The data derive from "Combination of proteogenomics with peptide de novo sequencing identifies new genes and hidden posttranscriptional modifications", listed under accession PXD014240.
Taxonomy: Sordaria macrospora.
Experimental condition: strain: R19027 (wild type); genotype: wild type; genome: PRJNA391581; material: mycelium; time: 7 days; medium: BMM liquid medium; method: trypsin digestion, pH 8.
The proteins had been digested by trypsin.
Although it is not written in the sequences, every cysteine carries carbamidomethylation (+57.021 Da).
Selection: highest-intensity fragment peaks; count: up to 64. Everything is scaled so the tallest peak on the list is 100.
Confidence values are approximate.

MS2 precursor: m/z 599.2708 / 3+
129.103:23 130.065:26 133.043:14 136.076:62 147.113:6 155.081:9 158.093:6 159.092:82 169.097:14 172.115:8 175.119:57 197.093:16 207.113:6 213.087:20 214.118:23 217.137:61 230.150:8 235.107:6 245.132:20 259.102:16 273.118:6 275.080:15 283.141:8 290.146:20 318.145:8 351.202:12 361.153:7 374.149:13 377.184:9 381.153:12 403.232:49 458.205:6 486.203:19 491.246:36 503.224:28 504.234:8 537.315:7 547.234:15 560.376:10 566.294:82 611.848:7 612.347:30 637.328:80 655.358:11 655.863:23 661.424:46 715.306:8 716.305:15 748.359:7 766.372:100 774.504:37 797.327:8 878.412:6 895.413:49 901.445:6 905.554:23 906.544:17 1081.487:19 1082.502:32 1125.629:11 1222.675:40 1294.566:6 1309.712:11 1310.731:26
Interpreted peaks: y1+ +R (175.119) | y2+ +D (290.146) | y3+ +L (403.232) | y4+ +Y (566.294) | y5+ +A (637.328) | y6+ +E (766.372) | y7+ +E (895.413) | y8+ +W (1081.487) | b2+ +ML (245.132) | b5+ +SGN (503.224) | b7+ +PD (715.306) | y1-NH3+ (158.093) | y2-NH3+ (273.118) | y6-H2O+ (748.359) | b5-NH3+ (486.203) | a2+ (217.137) | internal AY-CO (207.113) | internal PD (213.087) | internal AY (235.107) | internal SGN (259.102) | imm Y (136.076) | imm W (159.092)
Likeliest peptide: MLSGNPDWEEAYLDR
How sure: 99%
Modified residues: none | Theoretical neutral mass: 1794.7883 Da | Error: +1.3 ppm | Cleavages seen: 10 of 14 | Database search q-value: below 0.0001 | Protein match: beta-galactosidase (SMACR_06980, A0A8S8ZLJ7) | Protein positions: 413-427 | Protein's organism: Sordaria macrospora | Observed mass: 1794.791 Da | Stretches of unproven order: M1-L2, S3-N5, P6-D7
Likely also present: VNCISPGYMLTALTKK/3 at m/z 599.32, with y1+ (147.113) | b2+ (214.118) | b3+ (374.149) | y5+ (560.376) | y6+ (661.424) | y7+ (774.504) | y8+ (905.554) | y10+ (1125.629) | y12+ (1309.712)